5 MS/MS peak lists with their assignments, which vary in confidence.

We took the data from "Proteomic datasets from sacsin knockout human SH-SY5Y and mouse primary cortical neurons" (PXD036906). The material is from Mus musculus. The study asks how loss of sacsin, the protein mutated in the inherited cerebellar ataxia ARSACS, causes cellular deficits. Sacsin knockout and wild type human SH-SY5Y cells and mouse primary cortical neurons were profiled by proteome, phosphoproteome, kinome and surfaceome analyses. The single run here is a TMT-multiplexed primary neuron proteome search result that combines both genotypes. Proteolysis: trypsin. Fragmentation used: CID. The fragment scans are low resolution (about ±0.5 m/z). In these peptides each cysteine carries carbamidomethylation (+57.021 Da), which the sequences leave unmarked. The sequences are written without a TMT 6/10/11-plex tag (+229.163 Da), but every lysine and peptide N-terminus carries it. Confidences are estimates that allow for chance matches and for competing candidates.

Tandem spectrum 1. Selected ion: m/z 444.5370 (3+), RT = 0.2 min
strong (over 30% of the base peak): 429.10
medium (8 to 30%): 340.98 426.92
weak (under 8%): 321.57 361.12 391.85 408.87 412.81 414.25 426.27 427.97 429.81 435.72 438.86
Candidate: not identified

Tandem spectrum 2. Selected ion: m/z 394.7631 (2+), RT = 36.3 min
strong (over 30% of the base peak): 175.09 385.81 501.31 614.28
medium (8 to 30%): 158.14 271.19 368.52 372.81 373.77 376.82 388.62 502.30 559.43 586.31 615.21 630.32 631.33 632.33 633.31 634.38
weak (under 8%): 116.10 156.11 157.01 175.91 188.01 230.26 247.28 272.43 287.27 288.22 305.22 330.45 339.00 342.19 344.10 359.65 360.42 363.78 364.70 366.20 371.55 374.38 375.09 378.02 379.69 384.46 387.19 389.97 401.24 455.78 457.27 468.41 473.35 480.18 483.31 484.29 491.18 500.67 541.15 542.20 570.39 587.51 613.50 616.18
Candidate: no peptide assigned

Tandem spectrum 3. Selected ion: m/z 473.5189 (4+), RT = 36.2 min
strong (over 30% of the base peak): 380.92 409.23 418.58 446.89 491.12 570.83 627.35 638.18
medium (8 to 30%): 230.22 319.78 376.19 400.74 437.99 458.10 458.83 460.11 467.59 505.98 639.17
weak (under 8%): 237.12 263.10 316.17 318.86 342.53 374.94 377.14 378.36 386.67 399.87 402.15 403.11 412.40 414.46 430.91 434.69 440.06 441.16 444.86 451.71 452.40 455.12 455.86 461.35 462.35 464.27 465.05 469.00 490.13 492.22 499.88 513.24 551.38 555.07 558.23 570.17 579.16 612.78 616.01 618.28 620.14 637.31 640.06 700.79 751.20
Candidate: GKEHDDIFDK (80%)
Assigned peaks:
* 319.78 = y3++
* 376.19 = y1
* 377.14 = y1 isotope
* 380.92 = b6+++
* 418.58 = b7+++
* 467.59 = b8+++
* 491.12 = y2
* 492.22 = y2 isotope
* 505.98 = b9+++
* 513.24 = b5++
* 570.83 = b6++
* 627.35 = b7++
* 638.18 = y3
* 639.17 = y3 isotope
* 700.79 = b8++
* 751.20 = y4

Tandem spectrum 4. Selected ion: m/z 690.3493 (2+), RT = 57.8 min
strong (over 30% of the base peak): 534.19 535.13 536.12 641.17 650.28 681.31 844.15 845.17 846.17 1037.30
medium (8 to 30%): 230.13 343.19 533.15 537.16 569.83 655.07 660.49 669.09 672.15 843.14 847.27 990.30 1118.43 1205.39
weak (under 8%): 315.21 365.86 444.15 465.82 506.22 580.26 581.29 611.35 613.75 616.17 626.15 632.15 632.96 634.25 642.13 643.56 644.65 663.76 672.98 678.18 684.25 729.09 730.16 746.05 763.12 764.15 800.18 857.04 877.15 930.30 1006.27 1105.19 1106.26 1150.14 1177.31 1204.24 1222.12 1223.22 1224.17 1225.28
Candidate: IYQY[+79.9663]IQSR (75%)
Assigned peaks:
* 315.21 = a1
* 343.19 = b1
* 506.22 = b2
* 616.17 = b3-H2O
* 634.25 = b3
* 681.31 = precursor-H2O++
* 729.09 = y5-NH3
* 877.15 = b4
* 990.30 = b5
* 1037.30 = y7
* 1118.43 = b6
* 1205.39 = b7

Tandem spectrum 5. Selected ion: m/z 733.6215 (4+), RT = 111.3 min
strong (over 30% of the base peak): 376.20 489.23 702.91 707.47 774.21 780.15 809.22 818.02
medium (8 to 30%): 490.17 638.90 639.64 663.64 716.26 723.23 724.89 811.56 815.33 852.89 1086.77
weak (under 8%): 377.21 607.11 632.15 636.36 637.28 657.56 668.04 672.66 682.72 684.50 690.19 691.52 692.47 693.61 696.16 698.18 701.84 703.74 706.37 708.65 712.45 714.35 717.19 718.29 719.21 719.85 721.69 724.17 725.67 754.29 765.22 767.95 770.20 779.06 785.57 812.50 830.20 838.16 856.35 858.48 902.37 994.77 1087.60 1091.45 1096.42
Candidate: no peptide assigned